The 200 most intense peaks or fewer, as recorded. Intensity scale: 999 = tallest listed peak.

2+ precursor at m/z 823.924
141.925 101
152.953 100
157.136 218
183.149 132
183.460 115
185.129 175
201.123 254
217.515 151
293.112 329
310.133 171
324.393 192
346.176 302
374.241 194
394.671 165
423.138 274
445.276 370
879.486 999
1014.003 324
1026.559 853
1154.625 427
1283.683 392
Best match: LSYEQFSSFLANIK
How sure: very high, 99%
Modifications: none
Share of listed intensity explained: 69%
Protein match: (thale cress) hypothetical protein (At1g16520, A0A178W1A5)
Protein positions: 272-285
Protein's organism: Arabidopsis thaliana
Neutral mass: 1645.833 Da
Residues the ladder does not order: L1-S2, S7-L10, N12-K14
Peak annotations: int LA = 185.129; b(2) = 201.123; int YE = 293.112; b(3)-H2O = 346.176; y(3) = 374.241; y(4) = 445.276; y(8) = 879.486; y(9) = 1026.559; y(10) = 1154.625; y(11) = 1283.683

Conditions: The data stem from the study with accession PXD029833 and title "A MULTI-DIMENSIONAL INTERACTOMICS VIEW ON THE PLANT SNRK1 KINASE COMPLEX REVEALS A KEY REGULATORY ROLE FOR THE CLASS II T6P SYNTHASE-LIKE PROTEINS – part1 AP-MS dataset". Sample species: Arabidopsis thaliana. Proteins were digested with trypsin.